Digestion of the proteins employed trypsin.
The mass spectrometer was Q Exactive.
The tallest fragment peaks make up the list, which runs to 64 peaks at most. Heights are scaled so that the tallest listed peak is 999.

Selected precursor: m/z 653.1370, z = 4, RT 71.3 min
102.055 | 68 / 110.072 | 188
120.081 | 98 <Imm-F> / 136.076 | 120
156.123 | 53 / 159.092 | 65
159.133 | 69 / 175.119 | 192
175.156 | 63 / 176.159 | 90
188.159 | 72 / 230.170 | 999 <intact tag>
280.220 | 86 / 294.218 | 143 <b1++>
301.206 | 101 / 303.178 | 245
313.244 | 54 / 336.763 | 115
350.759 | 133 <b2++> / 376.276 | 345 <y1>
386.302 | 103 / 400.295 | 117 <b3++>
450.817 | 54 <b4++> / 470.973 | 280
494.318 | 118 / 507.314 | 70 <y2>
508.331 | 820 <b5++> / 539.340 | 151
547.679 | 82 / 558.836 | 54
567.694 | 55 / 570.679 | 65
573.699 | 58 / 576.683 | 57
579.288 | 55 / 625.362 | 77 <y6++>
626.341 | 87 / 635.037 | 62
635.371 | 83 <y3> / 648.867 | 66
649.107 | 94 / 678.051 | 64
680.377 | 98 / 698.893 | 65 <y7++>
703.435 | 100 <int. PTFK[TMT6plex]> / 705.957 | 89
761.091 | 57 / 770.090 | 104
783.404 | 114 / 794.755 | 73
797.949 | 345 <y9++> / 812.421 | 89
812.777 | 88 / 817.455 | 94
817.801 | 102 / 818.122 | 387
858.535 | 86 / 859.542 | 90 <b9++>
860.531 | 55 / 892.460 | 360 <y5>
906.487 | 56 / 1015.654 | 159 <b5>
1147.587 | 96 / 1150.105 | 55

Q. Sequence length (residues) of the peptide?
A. The peptide has 14 residues.

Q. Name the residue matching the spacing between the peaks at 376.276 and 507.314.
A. A residue mass of 131.040, that of methionine (M), matches the observed gap of 131.038.

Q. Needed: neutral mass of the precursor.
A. 2608.519 Da, i.e. (m/z − 1.00728) × 4.

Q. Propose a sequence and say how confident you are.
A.
- [TMT6plex]-K[TMT6plex]LVTDPTFK[TMT6plex]PC[Carbamidomethyl]QMK[TMT6plex]: 0.99

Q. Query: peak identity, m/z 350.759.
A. The ion b2++ accounts for m/z 350.759: the first 2 residues (KL), charge 2+.

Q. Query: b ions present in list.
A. b1, b2, b3, b4, b5 and b9.

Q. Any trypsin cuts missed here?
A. The sequence shows 1: after K1.